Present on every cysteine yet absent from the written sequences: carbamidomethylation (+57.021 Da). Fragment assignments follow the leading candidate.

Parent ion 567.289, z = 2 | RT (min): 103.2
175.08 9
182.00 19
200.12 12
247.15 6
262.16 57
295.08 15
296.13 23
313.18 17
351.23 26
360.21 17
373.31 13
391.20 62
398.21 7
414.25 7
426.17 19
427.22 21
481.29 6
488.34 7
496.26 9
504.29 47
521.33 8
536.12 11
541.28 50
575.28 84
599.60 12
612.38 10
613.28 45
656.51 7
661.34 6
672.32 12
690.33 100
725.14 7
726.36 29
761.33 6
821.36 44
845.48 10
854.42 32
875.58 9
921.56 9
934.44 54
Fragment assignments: y1 = 175.08; b2-H2O = 182.00; b2 = 200.12; y2 = 262.16; b3-H2O = 295.08; b3-NH3 = 296.13; b3 = 313.18; y3 = 391.20; b4-H2O = 426.17; b4-NH3 = 427.22; y4 = 504.29; b5-H2O = 541.28; y5 = 575.28; b6-NH3 = 613.28; y6-H2O = 672.32; y6 = 690.33; b7-NH3 = 726.36; y7 = 821.36; b8-H2O = 854.42; y8 = 934.44
Top hit: QALMDAIESR - very strong
Modified residues: none
Chemical formula: C46H80N14O17S
Order not fixed by the main ion series: Q1-A2

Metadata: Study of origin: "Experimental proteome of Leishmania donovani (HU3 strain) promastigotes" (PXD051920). Sample from Leishmania donovani. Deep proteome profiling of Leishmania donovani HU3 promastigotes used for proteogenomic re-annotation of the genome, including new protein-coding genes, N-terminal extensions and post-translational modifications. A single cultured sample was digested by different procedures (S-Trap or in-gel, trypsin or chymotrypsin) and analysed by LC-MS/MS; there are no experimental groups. Sample details: strain: HU3; material: promastigote cells; time: mid-logarithmic growth phase; medium: RPMI with 10% fetal bovine serum and hemin. Enzymatic digestion was performed using trypsin. The measurements were made on LTQ Orbitrap Velos. Fragment tolerance: 0.5 m/z.